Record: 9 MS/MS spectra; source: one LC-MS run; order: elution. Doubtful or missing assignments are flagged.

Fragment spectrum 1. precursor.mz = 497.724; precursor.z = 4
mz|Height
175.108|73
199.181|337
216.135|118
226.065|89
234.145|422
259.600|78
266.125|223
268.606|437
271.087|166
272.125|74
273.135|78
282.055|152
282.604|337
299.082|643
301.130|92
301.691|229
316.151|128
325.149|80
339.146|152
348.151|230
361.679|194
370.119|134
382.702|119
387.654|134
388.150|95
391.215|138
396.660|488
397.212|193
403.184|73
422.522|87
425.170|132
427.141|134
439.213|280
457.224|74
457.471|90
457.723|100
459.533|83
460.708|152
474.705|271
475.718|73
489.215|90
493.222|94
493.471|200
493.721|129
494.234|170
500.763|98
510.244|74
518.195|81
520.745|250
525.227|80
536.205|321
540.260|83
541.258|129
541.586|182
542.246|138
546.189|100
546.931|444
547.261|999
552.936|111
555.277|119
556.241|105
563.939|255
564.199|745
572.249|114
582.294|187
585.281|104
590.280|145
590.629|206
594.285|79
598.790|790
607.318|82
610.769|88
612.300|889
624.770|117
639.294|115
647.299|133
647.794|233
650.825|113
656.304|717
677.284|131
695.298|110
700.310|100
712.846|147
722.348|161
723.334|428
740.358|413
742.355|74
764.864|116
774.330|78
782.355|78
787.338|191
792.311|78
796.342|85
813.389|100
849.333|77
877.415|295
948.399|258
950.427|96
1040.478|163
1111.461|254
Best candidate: C[+58.0055]HAGHLN[+0.9840]GVYHQGGTYSK
Probability correct: 0.90
Neutral mass: 1986.867 Da
Ions assigned: y(2)-H2O (216.135); y(2) (234.145); internal-HQ (266.125); a(2) (271.087); internal-N[+0.9840]GV (272.125); internal-YH-CO (273.135); b(5) 2+ (282.604); b(2) (299.082); internal-YH (301.130); b(6) 2+ (339.146); y(7)-H2O 2+ (361.679); b(3) (370.119); b(7)-H2O 2+ (387.654); b(7)-NH3 2+ (388.150); b(7) 2+ (396.660); y(3) (397.212); internal-HAGH (403.184); b(8) 2+ (425.170); b(4) (427.141); y(8) 2+ (439.213); internal-GVYH (457.224); y(17) 4+ (457.471); y(17) 4+ M+1 (457.723); b(12) 3+ (459.533); b(9) 2+ (474.705); precursor-H2O 4+ (493.222); precursor-NH3 4+ (493.471); precursor-NH3 4+ M+1 (493.721); y(9) 2+ (520.745); a(5) (536.205); y(15) 3+ (540.260); b(5)-H2O (546.189); y(5) (555.277); b(10) 2+ (556.241); y(16) 3+ (563.939); b(5) (564.199); y(11)-NH3 2+ (590.280); y(6)-H2O (594.285); y(11) 2+ (598.790); y(6) (612.300); b(11) 2+ (624.770); y(12)-H2O 2+ (647.299); y(12)-NH3 2+ (647.794); y(12) 2+ (656.304); b(6) (677.284); y(13) 2+ (712.846); y(7)-H2O (722.348); y(7)-NH3 (723.334); y(7) (740.358); b(15)-H2O 2+ (787.338); b(7) (792.311); b(15) 2+ (796.342); b(8) (849.333); y(8) (877.415); b(9) (948.399); y(9) (1040.478); b(10) (1111.461)

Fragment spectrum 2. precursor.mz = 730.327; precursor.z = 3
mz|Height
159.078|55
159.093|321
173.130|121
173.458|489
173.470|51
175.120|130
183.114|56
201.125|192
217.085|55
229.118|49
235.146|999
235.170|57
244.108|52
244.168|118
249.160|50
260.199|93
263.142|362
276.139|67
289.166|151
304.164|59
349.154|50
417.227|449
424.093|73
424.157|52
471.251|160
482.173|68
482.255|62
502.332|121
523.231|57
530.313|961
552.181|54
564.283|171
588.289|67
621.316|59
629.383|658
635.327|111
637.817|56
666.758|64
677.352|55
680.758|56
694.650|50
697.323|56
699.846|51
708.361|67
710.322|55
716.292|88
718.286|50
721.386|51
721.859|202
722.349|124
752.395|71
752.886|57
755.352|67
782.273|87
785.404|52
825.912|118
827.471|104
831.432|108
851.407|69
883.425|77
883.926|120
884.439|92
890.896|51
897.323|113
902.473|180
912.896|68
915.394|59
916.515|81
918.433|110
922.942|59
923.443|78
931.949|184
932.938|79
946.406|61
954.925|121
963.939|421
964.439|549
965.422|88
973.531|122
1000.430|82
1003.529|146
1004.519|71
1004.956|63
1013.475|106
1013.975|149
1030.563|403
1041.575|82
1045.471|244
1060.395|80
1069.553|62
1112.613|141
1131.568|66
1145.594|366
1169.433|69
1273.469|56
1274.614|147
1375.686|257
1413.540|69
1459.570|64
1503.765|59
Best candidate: VYC[+58.0055]DM[+15.9949]KTEN[+0.9840]GGWTVIQNR
Probability correct: 0.90
Neutral mass: 2187.959 Da
Ions assigned: immonium W (159.093); internal-TV-CO (173.130); y(1) (175.120); internal-TV-H2O (183.114); internal-TV (201.125); a(2) (235.146); internal-GW (244.108); b(2) (263.142); internal-M[+15.9949]K (276.139); y(2) (289.166); y(3) (417.227); internal-C[+58.0055]DM[+15.9949] (424.093); b(3) (424.157); y(4) (530.313); internal-C[+58.0055]DM[+15.9949]K (552.181); y(10)-H2O 2+ (564.283); y(5) (629.383); y(11) 2+ (637.817); y(17) 3+ (697.323); y(13) 2+ (752.395); y(13) 2+ M+1 (752.886); y(14) 2+ (825.912); y(15) 2+ (883.425); y(15) 2+ M+1 (883.926); y(15) 2+ M+2 (884.439); y(7) (916.515); y(16)-H2O 2+ (954.925); y(16) 2+ (963.939); y(16) 2+ M+1 (964.439); y(8) (973.531); y(17)-CH4SO 2+ (1013.475); y(17)-CH4SO 2+ M+1 (1013.975); y(9) (1030.563); y(17) 2+ (1045.471); y(10) (1145.594); b(11) (1273.469); y(11) (1274.614); y(12) (1375.686); b(12) (1459.570); y(13) (1503.765)

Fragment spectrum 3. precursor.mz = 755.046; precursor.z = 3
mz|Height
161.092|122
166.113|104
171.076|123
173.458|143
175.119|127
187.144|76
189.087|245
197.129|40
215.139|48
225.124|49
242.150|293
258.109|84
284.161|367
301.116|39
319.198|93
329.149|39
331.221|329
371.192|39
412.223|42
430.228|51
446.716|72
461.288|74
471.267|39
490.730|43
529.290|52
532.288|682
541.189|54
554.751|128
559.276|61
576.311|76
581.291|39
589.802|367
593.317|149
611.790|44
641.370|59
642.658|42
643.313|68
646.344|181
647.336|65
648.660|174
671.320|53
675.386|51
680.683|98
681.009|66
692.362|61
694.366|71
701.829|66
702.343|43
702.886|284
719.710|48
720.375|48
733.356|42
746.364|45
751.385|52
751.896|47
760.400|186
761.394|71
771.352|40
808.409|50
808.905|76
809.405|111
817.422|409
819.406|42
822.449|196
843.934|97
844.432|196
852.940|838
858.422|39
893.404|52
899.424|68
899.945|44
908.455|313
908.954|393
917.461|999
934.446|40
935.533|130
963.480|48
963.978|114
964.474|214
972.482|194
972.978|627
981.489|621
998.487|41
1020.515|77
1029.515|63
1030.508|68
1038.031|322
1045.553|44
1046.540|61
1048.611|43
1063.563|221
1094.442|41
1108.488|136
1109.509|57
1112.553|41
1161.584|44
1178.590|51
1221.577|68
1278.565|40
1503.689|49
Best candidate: STLQEANDILN(+0.98)NLKDFDRR
Probability correct: 0.99
Explained intensity: 72% | Neutral mass: 2262.116 Da
Ions assigned: a(2) (161.092); y(2) 2+ (166.113); b(2)-H2O (171.076); y(1) (175.119); internal-TL-CO (187.144); b(2) (189.087); internal-TL-H2O (197.129); internal-TL (215.139); internal-LQ (242.150); internal-QE (258.109); b(3)-H2O (284.161); internal-AND (301.116); internal-QEA (329.149); y(2) (331.221); internal-LQE (371.192); b(4)-H2O (412.223); b(4) (430.228); y(8) 2+ (532.288); b(5) (559.276); y(9)-NH3 2+ (581.291); y(9) 2+ (589.802); y(4) (593.317); y(10) 2+ (646.344); y(17) 3+ (692.362); y(11)-NH3 2+ (694.366); y(11) 2+ (702.886); y(12) 2+ (760.400); y(13)-H2O 2+ (808.409); y(13)-NH3 2+ (808.905); y(13)-NH3 2+ M+1 (809.405); y(13) 2+ (817.422); y(6)-NH3 (819.406); y(14)-H2O 2+ (843.934); y(14)-NH3 2+ (844.432); y(14) 2+ (852.940); y(15)-H2O 2+ (908.455); y(15)-NH3 2+ (908.954); y(15) 2+ (917.461); y(16)-NH3 2+ (972.978); y(16) 2+ (981.489); y(17)-NH3 2+ (1029.515); y(17) 2+ (1038.031); y(8)-H2O (1045.553); y(8)-NH3 (1046.540); y(8) (1063.563); y(9) (1178.590)

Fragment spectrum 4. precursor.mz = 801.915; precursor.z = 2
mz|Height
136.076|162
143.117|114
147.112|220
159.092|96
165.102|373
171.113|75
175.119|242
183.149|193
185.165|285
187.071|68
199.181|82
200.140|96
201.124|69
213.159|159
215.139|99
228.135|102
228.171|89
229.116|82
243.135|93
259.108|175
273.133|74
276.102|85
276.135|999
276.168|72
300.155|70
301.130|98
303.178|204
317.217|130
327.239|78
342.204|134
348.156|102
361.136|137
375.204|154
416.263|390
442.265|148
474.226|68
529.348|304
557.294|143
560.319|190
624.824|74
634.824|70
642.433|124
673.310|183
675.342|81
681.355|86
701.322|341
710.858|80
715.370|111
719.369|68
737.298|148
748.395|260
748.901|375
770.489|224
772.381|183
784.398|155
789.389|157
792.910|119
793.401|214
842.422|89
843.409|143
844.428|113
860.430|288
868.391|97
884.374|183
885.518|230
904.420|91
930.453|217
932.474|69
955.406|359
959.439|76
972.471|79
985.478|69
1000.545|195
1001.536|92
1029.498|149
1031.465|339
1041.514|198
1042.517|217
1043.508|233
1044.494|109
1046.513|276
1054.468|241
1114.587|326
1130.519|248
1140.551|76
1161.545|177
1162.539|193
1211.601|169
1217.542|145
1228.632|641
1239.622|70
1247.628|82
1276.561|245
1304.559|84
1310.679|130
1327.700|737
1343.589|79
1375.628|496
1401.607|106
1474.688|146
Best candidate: FQVNNDN(+0.98)QLLLQR
Probability correct: 0.98
Explained intensity: 32% | Neutral mass: 1601.815 Da
Ions assigned: y(1) (175.119); b(2)-NH3 (259.108); b(2) (276.135); y(2) (303.178); b(3) (375.204); y(3) (416.263); y(4) (529.348); y(5) (642.433); y(6) (770.489); precursor-H2O 2+ (792.910); precursor-NH3 2+ (793.401); y(7) (885.518); y(8) (1000.545); y(8) M+1 (1001.536); y(9) (1114.587); y(10)-NH3 (1211.601); y(10) (1228.632); y(11)-NH3 (1310.679); y(11) (1327.700)

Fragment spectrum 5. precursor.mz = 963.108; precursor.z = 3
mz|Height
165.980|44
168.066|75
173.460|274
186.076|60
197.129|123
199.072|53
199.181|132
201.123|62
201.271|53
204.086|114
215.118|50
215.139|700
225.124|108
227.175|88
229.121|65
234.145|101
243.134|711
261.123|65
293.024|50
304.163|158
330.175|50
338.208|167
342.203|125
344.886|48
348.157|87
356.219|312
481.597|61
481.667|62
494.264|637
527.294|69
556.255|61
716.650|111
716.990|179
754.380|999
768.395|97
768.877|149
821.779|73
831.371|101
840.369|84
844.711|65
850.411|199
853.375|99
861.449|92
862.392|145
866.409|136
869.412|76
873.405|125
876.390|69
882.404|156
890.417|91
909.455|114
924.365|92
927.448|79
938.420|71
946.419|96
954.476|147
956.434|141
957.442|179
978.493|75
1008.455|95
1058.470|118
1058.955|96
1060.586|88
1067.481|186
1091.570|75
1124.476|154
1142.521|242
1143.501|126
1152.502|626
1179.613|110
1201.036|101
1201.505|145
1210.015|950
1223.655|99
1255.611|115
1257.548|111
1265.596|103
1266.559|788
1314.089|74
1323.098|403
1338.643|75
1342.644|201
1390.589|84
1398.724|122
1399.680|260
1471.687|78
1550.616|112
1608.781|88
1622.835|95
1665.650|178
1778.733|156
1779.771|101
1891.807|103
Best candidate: EIILN(+0.98)GNEEEHHESIWSDPYPYSK
Probability correct: 0.95
Explained intensity: 63% | Neutral mass: 2886.302 Da
Ions assigned: internal-II-CO (199.181); internal-SI (201.123); a(2) (215.139); b(2)-H2O (225.124); internal-II (227.175); internal-LN(+0.98) (229.121); y(2) (234.145); b(2) (243.134); internal-PY (261.123); b(3)-H2O (338.208); internal-ILN(+0.98) (342.203); internal-PYS (348.157); b(3) (356.219); y(4) (494.264); y(6) (754.380); y(21) 3+ (844.711); b(8)-H2O (866.409); y(7) (869.412); b(15) 2+ (873.405); y(22) 3+ (882.404); y(8)-H2O (938.420); y(8) (956.434); precursor-NH3 3+ (957.442); b(18)-H2O 2+ (1058.470); b(18)-NH3 2+ (1058.955); b(18) 2+ (1067.481); b(10) (1142.521); y(19)-H2O 2+ (1143.501); y(19) 2+ (1152.502); y(20)-H2O 2+ (1201.036); y(20)-NH3 2+ (1201.505); y(20) 2+ (1210.015); y(10) (1255.611); y(21)-H2O 2+ (1257.548); y(21) 2+ (1266.559); y(22)-H2O 2+ (1314.089); y(22) 2+ (1323.098); y(11) (1342.644); y(12) (1471.687)

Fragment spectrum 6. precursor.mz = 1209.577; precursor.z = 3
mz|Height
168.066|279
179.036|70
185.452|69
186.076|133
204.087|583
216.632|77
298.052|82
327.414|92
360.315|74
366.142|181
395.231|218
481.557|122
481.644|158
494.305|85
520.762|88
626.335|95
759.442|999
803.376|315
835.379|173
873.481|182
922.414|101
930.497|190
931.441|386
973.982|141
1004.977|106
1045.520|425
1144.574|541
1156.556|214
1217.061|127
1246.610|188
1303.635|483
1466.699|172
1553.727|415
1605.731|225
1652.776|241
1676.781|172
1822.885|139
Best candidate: SAFRGDSGGPLVC[+58.0055]SNVAQGIVSYGSN[+0.9840]NGNPPAVFTK
Probability correct: 0.45
Not ruled out: SAFRGDSGGPLVC[+58.0055]SNVAQGIVSYGSNN[+0.9840]GNPPAVFTK 0.30
The peaks do not settle the modification site.
Neutral mass: 3625.709 Da
Ions assigned for the first candidate: y(3) (395.231); y(4) (494.305); y(7) (759.442); b(16) 2+ (803.376); b(9) (835.379); y(8) (873.481); b(19)-H2O 2+ (922.414); y(9) (930.497); b(19) 2+ (931.441); b(11) (1045.520); b(12) (1144.574); y(12) (1246.610); y(13) (1303.635); y(14) (1466.699); y(15) (1553.727); b(16) (1605.731); y(16) (1652.776); b(17) (1676.781); y(18) (1822.885)

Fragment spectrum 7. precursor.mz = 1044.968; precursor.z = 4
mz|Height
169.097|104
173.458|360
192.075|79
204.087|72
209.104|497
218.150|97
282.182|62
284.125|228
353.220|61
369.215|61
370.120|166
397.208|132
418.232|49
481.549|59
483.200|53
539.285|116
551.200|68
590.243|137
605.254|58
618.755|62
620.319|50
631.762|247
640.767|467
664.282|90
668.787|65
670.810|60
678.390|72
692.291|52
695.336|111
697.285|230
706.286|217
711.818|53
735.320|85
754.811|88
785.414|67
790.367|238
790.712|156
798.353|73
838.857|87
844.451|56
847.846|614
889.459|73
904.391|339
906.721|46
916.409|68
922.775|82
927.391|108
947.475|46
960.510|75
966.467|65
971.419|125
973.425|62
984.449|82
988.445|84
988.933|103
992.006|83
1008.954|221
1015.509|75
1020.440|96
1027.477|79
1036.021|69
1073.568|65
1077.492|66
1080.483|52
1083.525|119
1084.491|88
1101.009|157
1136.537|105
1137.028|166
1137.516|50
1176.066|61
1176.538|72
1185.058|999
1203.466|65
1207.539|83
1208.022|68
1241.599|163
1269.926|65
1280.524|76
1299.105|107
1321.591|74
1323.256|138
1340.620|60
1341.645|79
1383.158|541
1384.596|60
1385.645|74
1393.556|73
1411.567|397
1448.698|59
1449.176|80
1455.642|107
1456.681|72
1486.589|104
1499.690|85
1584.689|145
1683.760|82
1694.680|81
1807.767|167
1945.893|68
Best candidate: AHC[+58.0055]LSEVEHDTMPADLPAIAADFVEDQEVC[+58.0055]KNYAEAK as its M+1 isotope
Probability correct: 0.90
Neutral mass: 4175.843 Da (M+1 peak)
Ions assigned: internal-PA (169.097); b(2) (209.104); y(2) (218.150); internal-LPA (282.182); internal-PAD (284.125); internal-PAIA (353.220); b(3) (370.120); internal-PADL (397.208); y(4) (418.232); b(4) (483.200); internal-PAIAAD (539.285); b(10) 2+ (590.243); b(11)-H2O 2+ (631.762); b(11) 2+ (640.767); y(11) 2+ (670.810); y(6) (695.336); b(12)-H2O 2+ (697.285); b(12) 2+ (706.286); b(13) 2+ (754.811); y(21) 3+ (790.367); y(21) 3+ M+1 (790.712); b(7) (798.353); b(15) 2+ (847.846); b(16) 2+ (904.391); b(8) (927.391); y(16) 2+ (973.425); y(8) (984.449); b(18) 2+ (988.445); b(18) 2+ M+1 (988.933); y(17) 2+ (1008.954); b(20) 2+ (1080.483); y(9) (1083.525); y(19) 2+ (1101.009); y(20) 2+ (1136.537); y(20) 2+ M+1 (1137.028); y(20) 2+ M+2 (1137.516); y(21)-H2O 2+ (1176.066); y(21)-NH3 2+ (1176.538); y(21) 2+ (1185.058); y(22) 2+ (1241.599); b(11) (1280.524); y(23) 2+ (1299.105); y(35) 3+ (1323.256); y(11) (1340.620); y(11) M+1 (1341.645); y(25) 2+ (1383.158); b(12)-H2O (1393.556); b(12) (1411.567); y(26) 2+ (1448.698); y(26) 2+ M+1 (1449.176); y(12) (1455.642); y(13) (1584.689); y(14) (1683.760); b(15) (1694.680); b(16) (1807.767)

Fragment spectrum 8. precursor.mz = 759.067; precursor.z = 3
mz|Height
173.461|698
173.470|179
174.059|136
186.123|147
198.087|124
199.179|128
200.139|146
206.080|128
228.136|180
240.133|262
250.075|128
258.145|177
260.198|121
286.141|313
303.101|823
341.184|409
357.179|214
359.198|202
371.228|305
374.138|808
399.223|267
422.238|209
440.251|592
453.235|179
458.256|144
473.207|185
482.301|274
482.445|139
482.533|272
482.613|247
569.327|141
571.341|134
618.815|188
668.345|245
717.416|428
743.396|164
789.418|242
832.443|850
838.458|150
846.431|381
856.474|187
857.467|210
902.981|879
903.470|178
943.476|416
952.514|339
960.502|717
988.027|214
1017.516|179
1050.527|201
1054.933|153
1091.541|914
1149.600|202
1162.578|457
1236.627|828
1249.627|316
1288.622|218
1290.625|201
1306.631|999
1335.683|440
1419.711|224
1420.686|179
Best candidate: ASVTVLGDILGSAMQN(+0.98)TQDLLK
Probability correct: 0.98
Explained intensity: 46% | Neutral mass: 2274.179 Da
Ions assigned: b(3)-H2O (240.133); b(3) (258.145); y(2) (260.198); internal-LGD (286.141); b(4)-H2O (341.184); internal-QDL (357.179); b(4) (359.198); internal-TVLG (371.228); internal-LGDI (399.223); b(5)-H2O (440.251); b(5) (458.256); internal-QN(+0.98)TQ (473.207); b(6) (571.341); y(6) (717.416); b(8) (743.396); y(7) (832.443); b(9)-H2O (838.458); b(9) (856.474); y(8)-NH3 (943.476); y(8) (960.502); y(9) (1091.541); y(10) (1162.578); y(12)-H2O (1288.622); y(12) (1306.631); y(13) (1419.711)

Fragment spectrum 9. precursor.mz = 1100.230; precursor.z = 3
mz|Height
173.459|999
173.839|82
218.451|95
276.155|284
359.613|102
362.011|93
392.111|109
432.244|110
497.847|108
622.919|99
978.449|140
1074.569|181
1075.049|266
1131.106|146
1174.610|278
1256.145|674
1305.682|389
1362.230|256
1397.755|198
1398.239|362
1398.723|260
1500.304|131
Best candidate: N(+0.98)GQGFALVYSITAQSTFNDLQDLREQILR
Probability correct: 0.85
Explained intensity: 51% | Neutral mass: 3297.668 Da
Ions assigned: y(18) 2+ (1074.569); y(19) 2+ (1131.106); y(20) 2+ (1174.610); y(21) 2+ (1256.145); y(22) 2+ (1305.682); y(23) 2+ (1362.230); y(24) 2+ (1397.755); y(24) 2+ M+1 (1398.239); y(24) 2+ M+2 (1398.723)

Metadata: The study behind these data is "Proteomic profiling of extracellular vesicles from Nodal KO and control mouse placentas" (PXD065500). Sampled organism(s): Mus musculus. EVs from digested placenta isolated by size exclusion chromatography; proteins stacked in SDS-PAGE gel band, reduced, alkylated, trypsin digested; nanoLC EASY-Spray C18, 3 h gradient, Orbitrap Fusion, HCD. Peptides were generated by digestion with trypsin. Instrument: Orbitrap Fusion.